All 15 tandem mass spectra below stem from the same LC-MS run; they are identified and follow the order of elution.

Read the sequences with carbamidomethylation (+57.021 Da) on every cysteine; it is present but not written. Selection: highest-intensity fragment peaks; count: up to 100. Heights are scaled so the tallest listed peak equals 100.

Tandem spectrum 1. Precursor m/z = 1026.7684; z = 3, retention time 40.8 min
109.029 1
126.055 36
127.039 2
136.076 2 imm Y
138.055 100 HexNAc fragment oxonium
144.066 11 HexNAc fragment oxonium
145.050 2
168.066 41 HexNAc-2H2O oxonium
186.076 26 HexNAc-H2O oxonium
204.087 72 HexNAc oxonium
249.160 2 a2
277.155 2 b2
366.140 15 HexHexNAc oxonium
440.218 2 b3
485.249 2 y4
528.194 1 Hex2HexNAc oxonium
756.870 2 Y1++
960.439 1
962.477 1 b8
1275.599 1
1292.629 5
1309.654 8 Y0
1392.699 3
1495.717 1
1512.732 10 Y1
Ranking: {"YLYLASNHSNK carrying about 1769 Da of N-glycan of unsettled composition": "high, 90%"}

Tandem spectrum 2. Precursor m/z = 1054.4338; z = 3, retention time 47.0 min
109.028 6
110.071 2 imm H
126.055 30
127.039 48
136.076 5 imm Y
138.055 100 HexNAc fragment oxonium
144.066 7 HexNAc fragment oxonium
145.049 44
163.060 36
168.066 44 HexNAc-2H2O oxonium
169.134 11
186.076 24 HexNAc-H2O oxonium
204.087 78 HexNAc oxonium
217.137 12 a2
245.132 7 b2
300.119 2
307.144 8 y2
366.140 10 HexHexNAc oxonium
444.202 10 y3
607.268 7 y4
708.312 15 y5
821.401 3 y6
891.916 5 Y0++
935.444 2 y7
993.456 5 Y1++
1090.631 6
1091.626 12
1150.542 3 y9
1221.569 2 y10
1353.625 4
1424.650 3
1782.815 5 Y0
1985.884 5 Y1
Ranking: {"LMSTEASQN(+1378.48)ITYHCK": "high, 90%"}
Modified residues: an N-glycan of composition HexNAc2Hex6 on N9
Chemical formula: C126H205N23O66S2
Monoisotopic mass: 3160.2833 Da
Precursor mass error: -1.2 ppm
Bonds covered: 9 of 14
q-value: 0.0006

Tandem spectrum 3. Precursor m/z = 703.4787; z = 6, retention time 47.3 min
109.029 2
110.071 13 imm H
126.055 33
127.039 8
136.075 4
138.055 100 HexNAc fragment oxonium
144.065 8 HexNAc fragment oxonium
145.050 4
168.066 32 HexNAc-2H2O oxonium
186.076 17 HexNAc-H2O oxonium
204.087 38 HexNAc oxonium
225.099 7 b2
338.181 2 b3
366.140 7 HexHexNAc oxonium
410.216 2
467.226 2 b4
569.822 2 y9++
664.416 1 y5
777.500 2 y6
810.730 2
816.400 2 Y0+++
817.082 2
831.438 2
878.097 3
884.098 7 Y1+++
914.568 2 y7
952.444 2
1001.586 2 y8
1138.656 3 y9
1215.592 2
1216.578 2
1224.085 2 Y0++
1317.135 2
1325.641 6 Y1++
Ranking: {"HSIEHFNNNTDHSHLFTLRK carrying about 1769 Da of N-glycan of unsettled composition": "high, 90%"}

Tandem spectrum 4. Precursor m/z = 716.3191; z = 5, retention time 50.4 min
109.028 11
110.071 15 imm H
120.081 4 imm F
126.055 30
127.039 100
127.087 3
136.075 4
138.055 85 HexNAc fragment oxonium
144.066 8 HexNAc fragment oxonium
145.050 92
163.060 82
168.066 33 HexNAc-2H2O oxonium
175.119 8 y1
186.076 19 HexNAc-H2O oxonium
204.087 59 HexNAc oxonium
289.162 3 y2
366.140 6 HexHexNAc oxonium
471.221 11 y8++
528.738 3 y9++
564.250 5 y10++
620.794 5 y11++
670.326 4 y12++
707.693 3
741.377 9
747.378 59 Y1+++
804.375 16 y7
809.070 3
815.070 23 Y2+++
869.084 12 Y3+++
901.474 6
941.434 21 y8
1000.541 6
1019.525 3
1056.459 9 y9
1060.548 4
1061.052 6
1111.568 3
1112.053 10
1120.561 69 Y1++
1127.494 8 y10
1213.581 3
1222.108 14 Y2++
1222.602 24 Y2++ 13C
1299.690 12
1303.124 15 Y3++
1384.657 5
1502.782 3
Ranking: {"ARN(+1540.53)ISGVVLADHSGSFHNR": "high, 90%"}
Modified residues: an N-glycan of composition HexNAc2Hex7 on N3
Chemical formula: C144H233N33O72
Monoisotopic mass: 3576.5585 Da
Precursor mass error: +0.2 ppm
Bonds covered: 8 of 18
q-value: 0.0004

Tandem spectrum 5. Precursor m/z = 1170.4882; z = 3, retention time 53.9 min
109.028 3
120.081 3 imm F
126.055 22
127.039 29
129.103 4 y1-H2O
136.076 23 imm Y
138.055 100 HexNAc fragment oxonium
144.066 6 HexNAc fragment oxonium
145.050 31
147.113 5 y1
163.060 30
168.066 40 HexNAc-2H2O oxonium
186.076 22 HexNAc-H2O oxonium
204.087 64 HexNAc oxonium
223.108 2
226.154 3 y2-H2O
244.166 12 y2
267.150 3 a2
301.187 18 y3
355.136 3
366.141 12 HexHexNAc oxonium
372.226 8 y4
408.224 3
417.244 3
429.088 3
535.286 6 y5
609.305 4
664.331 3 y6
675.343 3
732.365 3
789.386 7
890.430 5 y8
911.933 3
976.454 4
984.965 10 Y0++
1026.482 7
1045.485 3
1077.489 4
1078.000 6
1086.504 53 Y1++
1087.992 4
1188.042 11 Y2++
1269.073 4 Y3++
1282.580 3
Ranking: {"FFQNGN(+1540.53)RTNPEEYAGPK": "high, 90%"}
Modified residues: an N-glycan of composition HexNAc2Hex7 on N6
Chemical formula: C145H221N27O73
Monoisotopic mass: 3508.4411 Da
Precursor mass error: +0.5 ppm
Bonds covered: 7 of 16
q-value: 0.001

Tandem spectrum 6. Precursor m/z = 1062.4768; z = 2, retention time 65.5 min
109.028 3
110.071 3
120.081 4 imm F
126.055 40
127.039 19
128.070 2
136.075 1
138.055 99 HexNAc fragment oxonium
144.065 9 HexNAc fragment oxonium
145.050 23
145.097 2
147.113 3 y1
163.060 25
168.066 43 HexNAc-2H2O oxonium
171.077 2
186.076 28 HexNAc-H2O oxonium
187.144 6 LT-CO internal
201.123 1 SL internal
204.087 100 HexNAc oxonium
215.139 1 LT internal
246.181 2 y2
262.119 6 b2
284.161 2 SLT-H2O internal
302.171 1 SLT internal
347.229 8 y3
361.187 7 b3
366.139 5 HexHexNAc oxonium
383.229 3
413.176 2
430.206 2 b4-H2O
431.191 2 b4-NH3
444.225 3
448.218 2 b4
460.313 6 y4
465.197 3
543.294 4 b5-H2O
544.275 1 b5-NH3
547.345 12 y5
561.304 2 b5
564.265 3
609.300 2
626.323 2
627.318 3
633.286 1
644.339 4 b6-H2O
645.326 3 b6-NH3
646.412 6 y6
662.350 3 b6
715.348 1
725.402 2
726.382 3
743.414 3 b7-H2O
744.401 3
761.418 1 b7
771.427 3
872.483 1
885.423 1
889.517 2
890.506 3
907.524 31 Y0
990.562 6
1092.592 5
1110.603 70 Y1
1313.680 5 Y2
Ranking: {"FN(+1216.42)VSLTVK": "high, 90%"}
Modified residues: an N-glycan of composition HexNAc2Hex5 on N2
Chemical formula: C88H146N12O47
Monoisotopic mass: 2122.9403 Da
Precursor mass error: -0.6 ppm
Bonds covered: 6 of 7
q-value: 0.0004

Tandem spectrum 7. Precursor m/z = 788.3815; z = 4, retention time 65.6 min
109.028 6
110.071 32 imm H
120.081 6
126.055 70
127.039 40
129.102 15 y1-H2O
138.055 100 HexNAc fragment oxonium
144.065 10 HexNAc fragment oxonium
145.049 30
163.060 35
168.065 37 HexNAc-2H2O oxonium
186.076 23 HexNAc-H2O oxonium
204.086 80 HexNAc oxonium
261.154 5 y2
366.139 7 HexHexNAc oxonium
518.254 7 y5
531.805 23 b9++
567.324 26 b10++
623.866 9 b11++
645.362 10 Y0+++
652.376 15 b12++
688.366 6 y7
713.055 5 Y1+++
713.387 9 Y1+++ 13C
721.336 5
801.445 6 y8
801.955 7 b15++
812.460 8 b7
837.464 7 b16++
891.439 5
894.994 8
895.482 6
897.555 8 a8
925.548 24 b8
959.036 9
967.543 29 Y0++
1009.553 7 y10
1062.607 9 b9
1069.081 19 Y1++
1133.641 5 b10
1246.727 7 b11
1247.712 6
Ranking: {"LRAEQITIHAIGIGEAN(+1216.42)K": "high, 90%"}
Modified residues: an N-glycan of composition HexNAc2Hex5 on N17
Chemical formula: C130H220N28O61
Monoisotopic mass: 3149.4974 Da
Precursor mass error: -0.2 ppm
Bonds covered: 9 of 17
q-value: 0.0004

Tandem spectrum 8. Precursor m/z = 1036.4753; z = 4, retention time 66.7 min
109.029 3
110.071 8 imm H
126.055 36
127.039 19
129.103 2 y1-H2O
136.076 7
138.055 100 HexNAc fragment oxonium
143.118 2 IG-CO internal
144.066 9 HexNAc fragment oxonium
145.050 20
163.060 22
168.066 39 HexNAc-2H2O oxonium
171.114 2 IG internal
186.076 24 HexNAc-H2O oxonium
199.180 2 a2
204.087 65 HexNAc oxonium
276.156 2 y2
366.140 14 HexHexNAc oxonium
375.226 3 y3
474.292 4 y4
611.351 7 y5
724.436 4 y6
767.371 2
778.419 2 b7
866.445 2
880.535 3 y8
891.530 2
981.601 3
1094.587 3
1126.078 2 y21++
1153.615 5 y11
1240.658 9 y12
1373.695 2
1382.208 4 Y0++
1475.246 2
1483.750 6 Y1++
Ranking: {"LLN(+1378.48)ATHQIGCQSSISGDTGVIHVVEK with an M+1 precursor": "high, 90%"}
Modified residues: an N-glycan of composition HexNAc2Hex6 on N3
Chemical formula: C169H281N37O80S
Monoisotopic mass: 4140.8778 Da
Bonds covered: 10 of 25
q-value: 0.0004

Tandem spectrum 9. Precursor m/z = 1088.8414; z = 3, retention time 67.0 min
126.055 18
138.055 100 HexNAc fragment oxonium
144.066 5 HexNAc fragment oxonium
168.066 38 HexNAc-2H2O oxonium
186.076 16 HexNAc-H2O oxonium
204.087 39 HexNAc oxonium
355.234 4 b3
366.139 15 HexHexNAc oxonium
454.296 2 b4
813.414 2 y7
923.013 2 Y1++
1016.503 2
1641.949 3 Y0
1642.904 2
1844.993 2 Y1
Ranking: {"LLQVVYLHSNN(+1622.58)ITK": "high, 90%"}
Modified residues: an N-glycan of composition HexNAc4Hex5 on N11
Chemical formula: C137H226N24O66
Monoisotopic mass: 3263.5066 Da
Precursor mass error: -1.3 ppm
Bonds covered: 3 of 13
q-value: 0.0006

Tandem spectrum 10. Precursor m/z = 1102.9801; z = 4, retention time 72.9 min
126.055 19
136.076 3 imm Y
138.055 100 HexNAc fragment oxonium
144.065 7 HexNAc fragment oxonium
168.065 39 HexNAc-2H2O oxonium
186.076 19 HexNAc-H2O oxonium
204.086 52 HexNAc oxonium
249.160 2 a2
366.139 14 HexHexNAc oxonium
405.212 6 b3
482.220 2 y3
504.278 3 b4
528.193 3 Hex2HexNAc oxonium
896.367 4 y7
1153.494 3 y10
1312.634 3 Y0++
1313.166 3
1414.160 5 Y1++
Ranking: {"YIQVVYLHNNN(+1784.63)ISAVGQNDFCR": "high, 90%"}
Modified residues: an N-glycan of composition HexNAc4Hex6 on N11
Chemical formula: C183H286N38O85S
Monoisotopic mass: 4407.8946 Da
Precursor mass error: -0.7 ppm
Bonds covered: 5 of 21
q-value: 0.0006

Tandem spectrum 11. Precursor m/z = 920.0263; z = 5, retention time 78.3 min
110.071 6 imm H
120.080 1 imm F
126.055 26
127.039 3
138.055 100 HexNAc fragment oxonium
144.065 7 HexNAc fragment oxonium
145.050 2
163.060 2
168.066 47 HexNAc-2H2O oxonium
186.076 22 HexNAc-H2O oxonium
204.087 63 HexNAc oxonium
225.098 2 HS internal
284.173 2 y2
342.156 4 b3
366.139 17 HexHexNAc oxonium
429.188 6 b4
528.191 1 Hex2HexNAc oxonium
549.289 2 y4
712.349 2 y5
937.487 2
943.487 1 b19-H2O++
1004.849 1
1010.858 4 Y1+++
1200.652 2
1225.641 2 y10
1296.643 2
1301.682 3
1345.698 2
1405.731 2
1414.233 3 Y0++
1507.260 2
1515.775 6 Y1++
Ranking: {"FGHSPLINLTGGLSHASDVVLYHQHK with an N-glycan of about 1769 Da, composition not settled": "high, 90%"}

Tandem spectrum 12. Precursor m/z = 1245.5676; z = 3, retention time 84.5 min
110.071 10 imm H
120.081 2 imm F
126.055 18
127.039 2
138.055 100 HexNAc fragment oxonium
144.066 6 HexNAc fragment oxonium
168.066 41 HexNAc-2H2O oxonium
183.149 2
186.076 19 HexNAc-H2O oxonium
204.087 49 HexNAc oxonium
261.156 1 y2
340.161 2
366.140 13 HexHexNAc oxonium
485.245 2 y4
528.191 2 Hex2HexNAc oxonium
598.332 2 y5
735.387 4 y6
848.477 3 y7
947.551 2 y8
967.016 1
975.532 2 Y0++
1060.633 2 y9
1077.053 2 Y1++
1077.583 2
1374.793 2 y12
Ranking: {"NSFN(+1784.63)ISNLLVLHLSHNK": "high, 90%"}
Modified residues: an N-glycan of composition HexNAc4Hex6 on N4
Chemical formula: C155H252N30O75
Monoisotopic mass: 3733.6827 Da
Precursor mass error: -0.5 ppm
Bonds covered: 8 of 16
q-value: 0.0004

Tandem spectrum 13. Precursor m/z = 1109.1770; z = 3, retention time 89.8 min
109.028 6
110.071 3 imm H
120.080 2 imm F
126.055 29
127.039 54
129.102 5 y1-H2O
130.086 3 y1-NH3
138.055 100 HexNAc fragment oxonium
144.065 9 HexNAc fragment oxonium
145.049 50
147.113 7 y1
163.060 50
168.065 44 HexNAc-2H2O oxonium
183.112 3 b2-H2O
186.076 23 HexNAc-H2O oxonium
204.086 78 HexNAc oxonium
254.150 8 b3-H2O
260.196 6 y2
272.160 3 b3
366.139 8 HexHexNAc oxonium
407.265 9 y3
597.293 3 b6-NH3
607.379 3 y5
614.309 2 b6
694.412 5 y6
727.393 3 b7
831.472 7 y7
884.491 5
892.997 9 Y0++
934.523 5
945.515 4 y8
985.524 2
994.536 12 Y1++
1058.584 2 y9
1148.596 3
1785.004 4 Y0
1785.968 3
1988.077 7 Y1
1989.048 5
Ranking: {"LSALDNLLN(+1540.53)HSSIFLK": "high, 90%"}
Modified residues: an N-glycan of composition HexNAc2Hex7 on N9
Chemical formula: C139H229N23O69
Monoisotopic mass: 3324.5117 Da
Precursor mass error: -0.8 ppm
Bonds covered: 10 of 15
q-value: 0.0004

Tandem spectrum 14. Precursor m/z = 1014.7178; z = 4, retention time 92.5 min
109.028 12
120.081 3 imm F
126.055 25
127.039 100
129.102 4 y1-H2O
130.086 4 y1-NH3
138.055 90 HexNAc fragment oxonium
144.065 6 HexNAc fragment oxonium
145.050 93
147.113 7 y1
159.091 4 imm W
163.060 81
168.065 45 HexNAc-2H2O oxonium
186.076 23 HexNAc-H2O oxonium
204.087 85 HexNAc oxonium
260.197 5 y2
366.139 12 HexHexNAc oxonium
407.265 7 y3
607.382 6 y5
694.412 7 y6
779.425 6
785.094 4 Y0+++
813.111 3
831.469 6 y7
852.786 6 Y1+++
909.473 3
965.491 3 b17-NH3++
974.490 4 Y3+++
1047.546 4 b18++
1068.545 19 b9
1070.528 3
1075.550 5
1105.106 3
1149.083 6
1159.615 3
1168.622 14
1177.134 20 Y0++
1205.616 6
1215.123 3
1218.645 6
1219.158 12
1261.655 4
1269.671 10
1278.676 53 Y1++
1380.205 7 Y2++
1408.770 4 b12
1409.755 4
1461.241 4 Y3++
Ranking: {"WPERLSALDNLLN(+1702.58)HSSIFLK": "high, 90%"}
Modified residues: an N-glycan of composition HexNAc2Hex8 on N13
Chemical formula: C172H275N31O80
Monoisotopic mass: 4054.8404 Da
Precursor mass error: +0.4 ppm
Bonds covered: 8 of 19
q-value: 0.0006

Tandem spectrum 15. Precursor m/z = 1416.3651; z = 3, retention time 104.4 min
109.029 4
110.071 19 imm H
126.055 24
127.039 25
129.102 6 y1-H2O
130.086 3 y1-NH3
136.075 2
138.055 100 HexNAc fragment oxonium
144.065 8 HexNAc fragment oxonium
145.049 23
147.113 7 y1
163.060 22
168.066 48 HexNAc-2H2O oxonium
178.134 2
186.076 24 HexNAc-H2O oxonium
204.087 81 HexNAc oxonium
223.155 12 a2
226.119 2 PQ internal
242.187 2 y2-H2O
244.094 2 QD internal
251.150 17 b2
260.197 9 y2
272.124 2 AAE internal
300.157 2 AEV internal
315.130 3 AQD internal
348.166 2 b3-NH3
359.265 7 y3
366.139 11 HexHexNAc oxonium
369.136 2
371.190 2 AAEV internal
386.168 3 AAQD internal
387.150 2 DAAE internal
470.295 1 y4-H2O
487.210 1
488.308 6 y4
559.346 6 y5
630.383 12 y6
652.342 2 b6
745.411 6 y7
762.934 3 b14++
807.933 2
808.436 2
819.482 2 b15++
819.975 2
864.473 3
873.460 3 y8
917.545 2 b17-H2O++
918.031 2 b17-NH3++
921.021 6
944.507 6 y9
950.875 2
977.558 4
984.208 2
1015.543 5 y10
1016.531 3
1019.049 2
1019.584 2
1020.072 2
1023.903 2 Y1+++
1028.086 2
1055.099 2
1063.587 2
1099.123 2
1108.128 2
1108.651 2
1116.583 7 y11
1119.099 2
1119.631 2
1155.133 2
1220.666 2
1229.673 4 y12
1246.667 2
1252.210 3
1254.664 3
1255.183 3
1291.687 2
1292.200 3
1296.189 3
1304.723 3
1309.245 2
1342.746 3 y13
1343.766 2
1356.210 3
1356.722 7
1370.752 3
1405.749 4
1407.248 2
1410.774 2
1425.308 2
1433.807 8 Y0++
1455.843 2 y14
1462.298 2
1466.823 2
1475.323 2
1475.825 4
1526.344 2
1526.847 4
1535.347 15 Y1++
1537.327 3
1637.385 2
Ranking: {"HLN(+1378.48)SSLPRPQPAILLLTAAQDAAEVLK with an M+2 precursor": "high, 90%"}
Modified residues: an N-glycan of composition HexNAc2Hex6 on N3
Chemical formula: C180H302N38O78
Monoisotopic mass: 4244.0833 Da
Bonds covered: 16 of 26
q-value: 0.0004

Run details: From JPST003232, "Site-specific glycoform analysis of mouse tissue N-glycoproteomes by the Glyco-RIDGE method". Origin (species): Mus musculus. The study maps site-specific N-glycoforms across six mouse tissues (kidney, liver, pancreas, spleen, stomach, testis) to compare glycan heterogeneity between tissues. It uses an MS1-based glycopeptide detection method (Glyco-RIDGE). Glycopeptides were desialylated and some were fractionated on reversed-phase (ODS) before LC-MS. The sample: material: stomach. Peptides were produced with trypsin as the protease. Recorded on LTQ Orbitrap Velos.